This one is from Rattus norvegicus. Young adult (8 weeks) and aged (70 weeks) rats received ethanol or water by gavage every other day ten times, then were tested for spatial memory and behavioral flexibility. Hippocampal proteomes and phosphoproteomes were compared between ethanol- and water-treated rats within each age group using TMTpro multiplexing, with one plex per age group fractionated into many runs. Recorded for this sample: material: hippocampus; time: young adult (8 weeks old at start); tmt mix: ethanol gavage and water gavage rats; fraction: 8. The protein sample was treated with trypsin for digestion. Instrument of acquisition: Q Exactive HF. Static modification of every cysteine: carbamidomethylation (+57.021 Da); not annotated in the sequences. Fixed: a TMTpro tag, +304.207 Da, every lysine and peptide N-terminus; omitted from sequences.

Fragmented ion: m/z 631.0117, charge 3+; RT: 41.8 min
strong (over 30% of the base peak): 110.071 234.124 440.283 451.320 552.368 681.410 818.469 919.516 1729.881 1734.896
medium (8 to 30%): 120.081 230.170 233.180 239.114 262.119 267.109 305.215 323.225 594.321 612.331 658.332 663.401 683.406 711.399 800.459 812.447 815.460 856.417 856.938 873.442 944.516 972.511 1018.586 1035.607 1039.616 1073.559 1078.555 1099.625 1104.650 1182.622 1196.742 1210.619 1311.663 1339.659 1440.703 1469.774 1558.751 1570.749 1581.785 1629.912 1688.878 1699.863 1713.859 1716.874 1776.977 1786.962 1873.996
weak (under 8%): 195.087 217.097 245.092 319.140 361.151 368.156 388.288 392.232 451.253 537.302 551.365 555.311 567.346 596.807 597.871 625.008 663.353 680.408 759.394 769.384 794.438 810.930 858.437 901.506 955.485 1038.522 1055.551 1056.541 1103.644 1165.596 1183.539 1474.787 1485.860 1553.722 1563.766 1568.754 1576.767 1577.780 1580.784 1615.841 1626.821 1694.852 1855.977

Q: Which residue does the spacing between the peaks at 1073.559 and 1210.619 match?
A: Measured gap 137.060 versus residue mass 137.059: a match to histidine (H).

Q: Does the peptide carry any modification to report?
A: No reportable modification.

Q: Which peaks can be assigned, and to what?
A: 818.469 y4+; 681.410 y3+; 552.368 y2+; 919.516 y5+; 110.071 H immonium; 451.320 y1+; 873.442 b5+; 120.081 F immonium; 972.511 b6+; 1073.559 b7+; 239.114 int. TH; 1339.659 b9+; 1210.619 b8+; 663.401 y3-H2O+; 305.215 tag ion; 267.109 int. HE; 1018.586 y6+; 944.516 a6+; 1182.622 a8+; 800.459 y4-H2O+; 1311.663 a9+; 856.417 b5-NH3+; 1440.703 b10+; 625.008 parent-H2O+++; 1055.551 b7-H2O+; 1056.541 b7-NH3+; 901.506 y5-H2O+; 368.156 int. THE; 596.807 b8-H2O++; 663.353 y9++; 955.485 b6-NH3+; 451.253 y5-H2O++

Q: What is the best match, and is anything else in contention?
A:
1. NFGSYVTHETK (prob. 99%)

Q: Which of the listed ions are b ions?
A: b5, b6, b7, b8, b9 and b10.

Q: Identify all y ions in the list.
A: y1, y2, y3, y4, y5, y6 and y9.

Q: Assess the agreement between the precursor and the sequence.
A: The calculated m/z comes out at 631.0117, for an error of 0.0 ppm.